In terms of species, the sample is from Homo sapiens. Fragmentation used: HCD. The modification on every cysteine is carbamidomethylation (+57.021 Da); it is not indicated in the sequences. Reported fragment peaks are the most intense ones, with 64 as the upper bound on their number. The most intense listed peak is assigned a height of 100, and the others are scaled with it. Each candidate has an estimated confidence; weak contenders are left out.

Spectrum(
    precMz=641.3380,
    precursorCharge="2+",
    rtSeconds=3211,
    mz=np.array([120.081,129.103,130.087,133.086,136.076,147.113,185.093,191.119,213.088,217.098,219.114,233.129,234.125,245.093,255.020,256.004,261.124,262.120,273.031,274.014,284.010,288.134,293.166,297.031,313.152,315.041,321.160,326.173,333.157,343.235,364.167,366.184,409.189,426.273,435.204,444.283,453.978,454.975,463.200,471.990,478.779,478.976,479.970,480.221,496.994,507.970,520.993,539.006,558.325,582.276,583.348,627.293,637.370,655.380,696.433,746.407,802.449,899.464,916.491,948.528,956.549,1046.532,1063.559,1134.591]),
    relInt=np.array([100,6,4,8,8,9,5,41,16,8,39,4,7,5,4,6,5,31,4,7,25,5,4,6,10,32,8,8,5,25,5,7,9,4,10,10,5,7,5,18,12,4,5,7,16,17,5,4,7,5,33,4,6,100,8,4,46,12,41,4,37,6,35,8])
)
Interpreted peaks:
147.11 y1
343.24 y3
444.28 y4
558.33 y5
655.38 y6
802.45 y7
916.49 y8
1063.56 y9
1134.59 y10
219.11 b2
366.18 b3
480.22 b4
627.29 b5
129.10 y1-H2O
130.09 y1-NH3
426.27 y4-H2O
637.37 y6-H2O
899.46 y8-NH3
1046.53 y9-NH3
463.20 b4-NH3
191.12 a2
234.13 int(FN-CO)
262.12 int(FN)
313.15 int(PNT)
333.16 int(AFN)
409.19 int(FNF)
120.08 immonium F
Possible sequences:
1. FAFNFPNTPVK, confident, 99%
Formula: C63H88N14O15 | Calculated mass: 1280.6554 Da | Precursor error: +4.7 ppm | Share of listed intensity explained: 61% | Bond coverage: 9 of 10 | Species: Homo sapiens | Residues the ladder does not order: P9-V10